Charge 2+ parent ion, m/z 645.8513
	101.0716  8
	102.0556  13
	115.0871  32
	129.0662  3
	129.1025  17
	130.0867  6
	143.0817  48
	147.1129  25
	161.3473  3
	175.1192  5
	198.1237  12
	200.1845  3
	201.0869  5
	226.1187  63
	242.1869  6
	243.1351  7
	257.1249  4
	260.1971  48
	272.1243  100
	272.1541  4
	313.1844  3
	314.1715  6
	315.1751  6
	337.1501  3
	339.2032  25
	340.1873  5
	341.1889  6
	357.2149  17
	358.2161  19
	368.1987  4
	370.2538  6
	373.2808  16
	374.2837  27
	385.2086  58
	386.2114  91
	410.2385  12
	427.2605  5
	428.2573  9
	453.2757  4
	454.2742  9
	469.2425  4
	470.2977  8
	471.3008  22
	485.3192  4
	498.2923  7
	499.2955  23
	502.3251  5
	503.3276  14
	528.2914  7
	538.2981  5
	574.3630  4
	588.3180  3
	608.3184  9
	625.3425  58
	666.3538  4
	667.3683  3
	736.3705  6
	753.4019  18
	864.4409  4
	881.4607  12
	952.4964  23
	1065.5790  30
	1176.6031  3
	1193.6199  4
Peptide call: PQLAQQPPQQR
P(correct): 99%
Not ruled out: none in contention
Mods: none
Calculated mass: 1289.6840 Da
Mass error: +3.1 ppm
Explained intensity: 30%
Observed mass: 1289.688 Da
Fragment annotation:
	101.0716  8 imm(Q)
	102.0556  13 unassigned
	115.0871  32 unassigned
	129.0662  3 unassigned
	129.1025  17 unassigned
	130.0867  6 unassigned
	143.0817  48 unassigned
	147.1129  25 unassigned
	161.3473  3 unassigned
	175.1192  5 y1
	198.1237  12 a2
	200.1845  3 unassigned
	201.0869  5 unassigned
	226.1187  63 b2
	242.1869  6 unassigned
	243.1351  7 unassigned
	257.1249  4 unassigned
	260.1971  48 unassigned
	272.1243  100 unassigned
	272.1541  4 unassigned
	313.1844  3 QLA internal
	314.1715  6 unassigned
	315.1751  6 unassigned
	337.1501  3 unassigned
	339.2032  25 b3
	340.1873  5 unassigned
	341.1889  6 unassigned
	357.2149  17 unassigned
	358.2161  19 unassigned
	368.1987  4 unassigned
	370.2538  6 unassigned
	373.2808  16 unassigned
	374.2837  27 unassigned
	385.2086  58 unassigned
	386.2114  91 unassigned
	410.2385  12 b4
	427.2605  5 unassigned
	428.2573  9 unassigned
	453.2757  4 unassigned
	454.2742  9 unassigned
	469.2425  4 unassigned
	470.2977  8 unassigned
	471.3008  22 unassigned
	485.3192  4 unassigned
	498.2923  7 unassigned
	499.2955  23 unassigned
	502.3251  5 unassigned
	503.3276  14 unassigned
	528.2914  7 y4
	538.2981  5 b5
	574.3630  4 unassigned
	588.3180  3 unassigned
	608.3184  9 y5-NH3
	625.3425  58 y5
	666.3538  4 b6
	667.3683  3 unassigned
	736.3705  6 y6-NH3
	753.4019  18 y6
	864.4409  4 y7-NH3
	881.4607  12 y7
	952.4964  23 y8
	1065.5790  30 y9
	1176.6031  3 y10-NH3
	1193.6199  4 unassigned

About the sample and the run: Protease used: trypsin. The fragmentation method was HCD.